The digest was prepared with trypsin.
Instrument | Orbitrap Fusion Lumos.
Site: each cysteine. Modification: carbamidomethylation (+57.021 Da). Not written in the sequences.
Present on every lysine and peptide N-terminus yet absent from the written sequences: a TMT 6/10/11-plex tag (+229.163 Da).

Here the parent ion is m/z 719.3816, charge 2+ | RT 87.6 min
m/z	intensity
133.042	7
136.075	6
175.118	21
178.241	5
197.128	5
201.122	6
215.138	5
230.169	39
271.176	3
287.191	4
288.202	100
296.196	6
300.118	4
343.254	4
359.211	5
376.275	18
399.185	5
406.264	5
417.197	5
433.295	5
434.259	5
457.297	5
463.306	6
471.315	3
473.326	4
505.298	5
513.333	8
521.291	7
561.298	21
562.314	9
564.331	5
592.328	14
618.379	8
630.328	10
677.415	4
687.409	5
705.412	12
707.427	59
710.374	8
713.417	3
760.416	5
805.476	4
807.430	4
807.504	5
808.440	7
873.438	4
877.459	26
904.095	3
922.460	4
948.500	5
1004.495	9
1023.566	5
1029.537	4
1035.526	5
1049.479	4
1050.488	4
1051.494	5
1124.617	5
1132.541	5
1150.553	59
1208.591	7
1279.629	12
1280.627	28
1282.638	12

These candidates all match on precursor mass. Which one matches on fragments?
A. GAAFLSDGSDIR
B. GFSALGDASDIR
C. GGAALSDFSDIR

B

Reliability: 99%
Ions assigned:
- 175.118: y(1) +R
- 288.202: y(2) +I
- 561.298: y(5) +ASD
- 1004.495: y(10)
- 287.191: b(1) +G
- 434.259: b(2) +F
- 521.291: b(3) +S
- 592.328: b(4) +A
- 705.412: b(5) +L
- 877.459: b(7) +GD
- 948.500: b(8) +A
- 1035.526: b(9) +S
- 1150.553: b(10) +D
- 271.176: y(2)-NH3
- 1132.541: b(10)-H2O
- 406.264: a(2)
- 564.331: a(4)
- 677.415: a(5)
- 710.374: prec-H2O(2+)
- 230.169: whole tag